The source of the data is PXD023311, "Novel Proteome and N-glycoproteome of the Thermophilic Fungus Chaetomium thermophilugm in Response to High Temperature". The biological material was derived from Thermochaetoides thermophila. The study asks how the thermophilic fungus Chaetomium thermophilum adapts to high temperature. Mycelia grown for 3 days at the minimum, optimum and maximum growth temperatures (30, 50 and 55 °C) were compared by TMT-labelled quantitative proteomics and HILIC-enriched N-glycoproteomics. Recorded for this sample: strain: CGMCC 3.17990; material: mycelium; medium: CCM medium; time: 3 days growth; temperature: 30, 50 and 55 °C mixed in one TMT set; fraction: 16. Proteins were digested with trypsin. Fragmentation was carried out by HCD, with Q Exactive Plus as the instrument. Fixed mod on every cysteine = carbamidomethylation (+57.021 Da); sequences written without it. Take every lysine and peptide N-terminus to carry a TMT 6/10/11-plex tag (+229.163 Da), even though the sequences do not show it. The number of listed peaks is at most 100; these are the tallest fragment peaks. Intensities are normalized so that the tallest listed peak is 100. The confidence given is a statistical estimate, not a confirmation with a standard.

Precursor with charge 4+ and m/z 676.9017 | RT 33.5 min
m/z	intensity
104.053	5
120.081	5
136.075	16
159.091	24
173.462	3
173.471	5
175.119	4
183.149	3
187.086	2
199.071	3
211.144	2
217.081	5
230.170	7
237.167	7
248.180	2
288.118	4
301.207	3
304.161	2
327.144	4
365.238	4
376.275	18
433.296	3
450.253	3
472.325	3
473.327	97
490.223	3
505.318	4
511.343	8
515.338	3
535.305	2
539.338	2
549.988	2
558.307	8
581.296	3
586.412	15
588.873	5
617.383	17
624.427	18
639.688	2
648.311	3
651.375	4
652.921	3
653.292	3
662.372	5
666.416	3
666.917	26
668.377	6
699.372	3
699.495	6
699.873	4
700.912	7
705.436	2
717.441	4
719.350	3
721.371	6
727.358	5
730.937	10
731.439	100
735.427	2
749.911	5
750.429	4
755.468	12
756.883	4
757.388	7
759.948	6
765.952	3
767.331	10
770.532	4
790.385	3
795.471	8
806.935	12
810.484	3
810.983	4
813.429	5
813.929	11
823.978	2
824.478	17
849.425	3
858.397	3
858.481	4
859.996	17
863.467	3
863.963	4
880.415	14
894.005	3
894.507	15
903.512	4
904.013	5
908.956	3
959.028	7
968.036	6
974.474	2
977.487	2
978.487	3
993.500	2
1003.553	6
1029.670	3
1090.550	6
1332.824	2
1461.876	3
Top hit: KLTEVFGVEWASEAIIPK - confident
Modifications: only the fixed ones
Explained intensity: 57%
Backbone bonds with an ion: 13 of 17
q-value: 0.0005
From protein: Phosphatase PP2A regulatory subunit A/Splicing factor 3B subunit 1-like HEAT repeat domain-containing protein (CTHT_0026380, G0S6I9)
Location: 455-472
Observed mass: 2703.578 Da
Residues the ladder does not order: K1-V5
Fragment assignments:
imm F 120.081
imm W 159.091
int IP-CO 183.149
int SE-H2O 199.071
int IP 211.144
int SE 217.081
tag ion 230.170
y2²⁺ 237.167
int ASE 288.118
y1 376.275
y2 473.327
b5²⁺ 515.338
y3 586.412
b6²⁺ 588.873
b7²⁺ 617.383
b8²⁺ 666.917
y4 699.495
b9²⁺ 731.439
y5 770.532
b10²⁺ 824.478
b11²⁺ 859.996
b12-H2O²⁺ 894.507
b12²⁺ 903.512
b12²⁺ M+1 904.013
b13-H2O²⁺ 959.028
b13²⁺ 968.036
b14²⁺ 1003.553
b5 1029.670
b8 1332.824
b9 1461.876